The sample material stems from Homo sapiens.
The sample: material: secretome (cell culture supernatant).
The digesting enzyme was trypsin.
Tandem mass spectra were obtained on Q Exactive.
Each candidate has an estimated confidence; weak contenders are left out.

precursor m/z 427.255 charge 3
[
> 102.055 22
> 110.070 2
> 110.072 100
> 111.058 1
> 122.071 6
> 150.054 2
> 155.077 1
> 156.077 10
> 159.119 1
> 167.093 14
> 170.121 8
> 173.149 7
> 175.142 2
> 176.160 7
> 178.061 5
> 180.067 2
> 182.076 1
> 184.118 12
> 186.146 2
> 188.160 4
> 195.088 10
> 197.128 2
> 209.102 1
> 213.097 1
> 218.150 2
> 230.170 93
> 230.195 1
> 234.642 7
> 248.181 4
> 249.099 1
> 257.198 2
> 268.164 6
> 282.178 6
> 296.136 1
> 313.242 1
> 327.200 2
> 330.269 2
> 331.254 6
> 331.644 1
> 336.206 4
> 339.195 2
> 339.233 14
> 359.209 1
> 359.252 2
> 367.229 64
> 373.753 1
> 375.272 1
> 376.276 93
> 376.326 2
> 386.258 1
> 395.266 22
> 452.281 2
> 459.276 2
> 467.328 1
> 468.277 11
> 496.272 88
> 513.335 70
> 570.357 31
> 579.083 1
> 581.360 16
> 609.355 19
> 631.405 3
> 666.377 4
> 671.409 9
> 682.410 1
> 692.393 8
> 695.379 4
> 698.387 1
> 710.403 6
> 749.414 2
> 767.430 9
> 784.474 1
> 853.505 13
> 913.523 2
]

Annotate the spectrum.
102.055  imm. E
110.072  imm. H
167.093  int(GH-CO)
184.118  b1 2+
195.088  int(GH)
230.170  tag ion
296.136  int(TGH)
327.200  y4-H2O 2+
336.206  y4 2+
339.233  a1
359.252  y1-NH3
367.229  b1
376.276  y1
468.277  a2
496.272  b2
513.335  y2
570.357  y3
581.360  a3
609.355  b3
671.409  y4
682.410  a4
692.393  b4-H2O
710.403  b4
749.414  b5-H2O
767.430  b5
913.523  y6

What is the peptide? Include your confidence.
(+229.16)-HELTGHK(+229.16) [almost certain, 99%]

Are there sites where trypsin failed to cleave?
None were missed.

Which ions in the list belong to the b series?
b1, b2, b3, b4 and b5.

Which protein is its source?
5'-AMP-activated protein kinase catalytic subunit alpha-1 (PRKAA1, Q13131), residues 46 to 52.